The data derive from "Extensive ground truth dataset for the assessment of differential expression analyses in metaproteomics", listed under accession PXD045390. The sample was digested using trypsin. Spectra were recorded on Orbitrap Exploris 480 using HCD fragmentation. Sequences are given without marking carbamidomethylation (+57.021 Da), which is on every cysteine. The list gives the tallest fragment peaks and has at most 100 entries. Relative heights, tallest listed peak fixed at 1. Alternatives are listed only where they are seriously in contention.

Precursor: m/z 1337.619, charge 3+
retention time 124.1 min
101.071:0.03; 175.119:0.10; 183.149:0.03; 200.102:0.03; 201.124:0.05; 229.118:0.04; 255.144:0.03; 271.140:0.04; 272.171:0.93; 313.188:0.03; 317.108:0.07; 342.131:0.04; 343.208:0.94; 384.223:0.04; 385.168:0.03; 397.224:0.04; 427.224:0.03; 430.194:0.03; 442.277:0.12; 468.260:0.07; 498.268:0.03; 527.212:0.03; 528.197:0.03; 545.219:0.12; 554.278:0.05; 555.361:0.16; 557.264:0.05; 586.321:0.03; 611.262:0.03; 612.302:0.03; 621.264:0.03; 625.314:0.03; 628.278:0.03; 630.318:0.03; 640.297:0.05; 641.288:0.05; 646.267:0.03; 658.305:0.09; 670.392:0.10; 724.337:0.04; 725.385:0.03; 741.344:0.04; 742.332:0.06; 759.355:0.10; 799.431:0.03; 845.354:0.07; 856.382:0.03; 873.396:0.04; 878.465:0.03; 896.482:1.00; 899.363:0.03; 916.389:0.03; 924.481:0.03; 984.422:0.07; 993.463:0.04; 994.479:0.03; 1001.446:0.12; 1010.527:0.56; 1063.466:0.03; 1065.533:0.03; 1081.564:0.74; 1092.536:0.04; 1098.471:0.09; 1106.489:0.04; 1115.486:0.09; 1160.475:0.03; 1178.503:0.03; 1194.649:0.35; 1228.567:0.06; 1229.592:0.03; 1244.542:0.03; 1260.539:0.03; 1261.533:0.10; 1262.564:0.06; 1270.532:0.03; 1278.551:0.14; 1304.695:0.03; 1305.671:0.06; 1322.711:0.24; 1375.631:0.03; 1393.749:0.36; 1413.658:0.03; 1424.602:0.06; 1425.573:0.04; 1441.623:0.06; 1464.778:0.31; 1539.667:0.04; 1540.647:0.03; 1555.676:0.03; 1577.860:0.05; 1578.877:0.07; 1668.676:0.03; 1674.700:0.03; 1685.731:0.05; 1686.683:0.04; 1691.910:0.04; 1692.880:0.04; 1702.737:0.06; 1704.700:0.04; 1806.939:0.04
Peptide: DISNDLTNQNYYNFGCASQNNLAAQIANPEDLVAPR
Probability: 0.99
Share of listed intensity explained: 81%
Cleavages seen: 28 of 35
Precursor neutral mass: 4009.835 Da
Residues the ladder does not order: D1-I2, S3-N4, G15-N20
Ions assigned:
ion	m/z
immonium Q	101.07
y1	175.12
int(AQ)	200.10
a2	201.12
b2	229.12
y2-17	255.14
int(AAQ)	271.14
y2	272.17
int(AQI)	313.19
int(SND)	317.11
int(PED)	342.13
y3	343.21
int(LAAQ)	384.22
b4	430.19
y4	442.28
b5-18	527.21
b5-17	528.20
b5	545.22
y5	555.36
b6-18	640.30
b6	658.31
y6	670.39
b7-18	741.34
b7-17	742.33
b7	759.36
y7	799.43
b8	873.40
y8-18	878.47
y8	896.48
b9-17	984.42
b9	1001.45
y9	1010.53
y10	1081.56
b10-17	1098.47
b10	1115.49
y11	1194.65
b11-18	1260.54
b11-17	1261.53
b11	1278.55
y12-18	1304.70
y12-17	1305.67
y12	1322.71
y13	1393.75
b12-17	1424.60
b12	1441.62
y14	1464.78
b13	1555.68
y15	1577.86
y16	1691.91
b14	1702.74